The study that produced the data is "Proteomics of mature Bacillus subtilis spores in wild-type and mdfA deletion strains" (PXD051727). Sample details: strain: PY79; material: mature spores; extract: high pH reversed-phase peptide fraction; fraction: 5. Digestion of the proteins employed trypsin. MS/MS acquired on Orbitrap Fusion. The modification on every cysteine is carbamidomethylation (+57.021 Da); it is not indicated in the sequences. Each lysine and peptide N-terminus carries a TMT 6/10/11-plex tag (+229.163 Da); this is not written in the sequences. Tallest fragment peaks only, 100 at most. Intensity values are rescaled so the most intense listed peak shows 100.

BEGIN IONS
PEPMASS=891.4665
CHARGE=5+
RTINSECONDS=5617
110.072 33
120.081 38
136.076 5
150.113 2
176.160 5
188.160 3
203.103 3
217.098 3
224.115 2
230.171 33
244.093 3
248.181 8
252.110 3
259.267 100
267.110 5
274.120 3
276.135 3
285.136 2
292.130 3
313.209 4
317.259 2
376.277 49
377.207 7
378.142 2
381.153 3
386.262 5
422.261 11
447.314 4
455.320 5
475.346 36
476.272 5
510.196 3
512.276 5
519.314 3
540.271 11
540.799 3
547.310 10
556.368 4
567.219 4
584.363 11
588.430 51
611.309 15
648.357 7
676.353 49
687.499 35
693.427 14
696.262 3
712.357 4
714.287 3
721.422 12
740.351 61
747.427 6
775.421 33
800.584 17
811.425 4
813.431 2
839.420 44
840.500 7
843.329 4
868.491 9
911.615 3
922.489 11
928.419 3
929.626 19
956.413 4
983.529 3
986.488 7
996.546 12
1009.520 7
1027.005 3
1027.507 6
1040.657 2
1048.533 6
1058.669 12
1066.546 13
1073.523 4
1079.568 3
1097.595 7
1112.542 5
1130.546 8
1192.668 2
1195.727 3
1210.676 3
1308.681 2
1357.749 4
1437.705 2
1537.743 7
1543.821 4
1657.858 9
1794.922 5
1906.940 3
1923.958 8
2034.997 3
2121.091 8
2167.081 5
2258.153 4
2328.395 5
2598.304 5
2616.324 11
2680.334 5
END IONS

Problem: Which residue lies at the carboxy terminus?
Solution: Lysine (K).

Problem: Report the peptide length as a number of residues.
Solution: 32 amino acid residues.

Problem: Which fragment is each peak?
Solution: 376.28 -> y1 +K; 475.35 -> y2 +V; 588.43 -> y3 +L; 687.50 -> y4 +V; 800.58 -> y5 +L; 929.63 -> y6 +E; 1058.67 -> y7 +E; 1195.73 -> y8 +H; 377.21 -> b1 +M[Oxidation]; 540.27 -> b2 +Y; 611.31 -> b3 +A; 740.35 -> b4 +E; 839.42 -> b5 +V; 986.49 -> b6 +F; 1073.52 -> b7 +S; 1130.55 -> b8 +G; 911.62 -> y6-H2O; 1040.66 -> y7-H2O; 476.27 -> b2-CH4SO; 547.31 -> b3-CH4SO; 676.35 -> b4-CH4SO; 775.42 -> b5-CH4SO; 922.49 -> b6-CH4SO; 1009.52 -> b7-CH4SO; 1066.55 -> b8-CH4SO; 1112.54 -> b8-H2O; 1537.74 -> b12-CH4SO; 2121.09 -> b15-CH4SO; 2167.08 -> b15-H2O; 2258.15 -> b16-CH4SO; 2680.33 -> b19-H2O; 512.28 -> a2; 712.36 -> a4; 811.43 -> a5; 224.12 -> internal NH-CO; 244.09 -> internal NE; 252.11 -> internal NH; 267.11 -> internal EH; 274.12 -> internal FSG-H2O; 276.14 -> internal FQ; 285.14 -> internal HF; 292.13 -> internal FSG; 381.15 -> internal ENH; 455.32 -> internal PK; 510.20 -> internal ENHE; 584.36 -> internal PKE; 721.42 -> internal PKEH; 868.49 -> internal PKEHF; 996.55 -> internal PKEHFQ; 110.07 -> Imm-H; 120.08 -> Imm-F; 136.08 -> Imm-Y; 230.17 -> intact tag

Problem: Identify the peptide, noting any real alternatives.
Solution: M[Oxidation]YAEVFSGLNEDPKEHFQTIFGENHEELVLVK, 99%

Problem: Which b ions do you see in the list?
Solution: b1, b2, b3, b4, b5, b6, b7 and b8.

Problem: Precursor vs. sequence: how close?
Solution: The calculated m/z equals 891.4657; accordingly, the error equals +0.9 ppm.